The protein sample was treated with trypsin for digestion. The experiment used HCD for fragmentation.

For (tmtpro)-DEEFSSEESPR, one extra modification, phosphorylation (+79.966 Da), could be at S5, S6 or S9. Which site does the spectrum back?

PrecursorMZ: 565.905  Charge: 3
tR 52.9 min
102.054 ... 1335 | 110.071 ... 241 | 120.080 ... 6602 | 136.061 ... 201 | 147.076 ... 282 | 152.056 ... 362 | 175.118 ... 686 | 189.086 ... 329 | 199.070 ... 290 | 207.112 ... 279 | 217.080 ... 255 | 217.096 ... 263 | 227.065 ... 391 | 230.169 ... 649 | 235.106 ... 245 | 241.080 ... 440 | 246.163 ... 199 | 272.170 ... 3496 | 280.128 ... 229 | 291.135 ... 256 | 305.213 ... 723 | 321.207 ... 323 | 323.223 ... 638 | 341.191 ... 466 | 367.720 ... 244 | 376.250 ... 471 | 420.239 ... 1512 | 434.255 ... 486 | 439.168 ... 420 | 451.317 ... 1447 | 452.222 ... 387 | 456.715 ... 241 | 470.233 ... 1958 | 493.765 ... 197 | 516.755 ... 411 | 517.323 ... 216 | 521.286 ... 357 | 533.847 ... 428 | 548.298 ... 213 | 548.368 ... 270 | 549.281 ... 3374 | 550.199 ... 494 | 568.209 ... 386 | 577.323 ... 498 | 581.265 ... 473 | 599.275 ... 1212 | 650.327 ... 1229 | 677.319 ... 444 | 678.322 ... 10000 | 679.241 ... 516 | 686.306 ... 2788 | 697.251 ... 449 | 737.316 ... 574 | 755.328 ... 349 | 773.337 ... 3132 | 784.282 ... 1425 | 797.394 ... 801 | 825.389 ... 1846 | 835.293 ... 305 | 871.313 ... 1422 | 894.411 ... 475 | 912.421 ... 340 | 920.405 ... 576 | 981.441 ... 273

So it is S9: (tmtpro)-DEEFSSEES(ph)PR. Compatible with y3 at 439.168, y4 at 568.209 and y5 at 697.251: S9. Not compatible: S6. Looking at y3 at 439.168, y5 at 697.251 and y6 at 784.282, the match is with S9, not with S5.

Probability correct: 0.99
Fragment matches: 678.32 -> b3 | 120.08 -> F immonium | 272.17 -> y2 | 549.28 -> b2 | 773.34 -> y7-H3PO4 | 686.31 -> y6-H3PO4 | 470.23 -> y4-H3PO4 | 825.39 -> b4 | 420.24 -> b1 | 784.28 -> y6 | 871.31 -> y7 | 102.05 -> E immonium | 650.33 -> a3 | 599.28 -> y5-H3PO4 | 797.39 -> a4 | 305.21 -> intact tag | 175.12 -> y1 | 920.41 -> y8-H3PO4 | 679.24 -> y5-H2O | 550.20 -> y4-H2O | 894.41 -> b5-H2O | 341.19 -> y3-H3PO4 | 697.25 -> y5 | 439.17 -> y3 | 568.21 -> y4 | 521.29 -> a2 | 912.42 -> b5 | 189.09 -> internal-SE-CO | 199.07 -> internal-SE-H2O | 207.11 -> internal-FS-CO | 981.44 -> b6-H2O | 217.10 -> internal-FS-H2O | 217.08 -> internal-SE | 235.11 -> internal-FS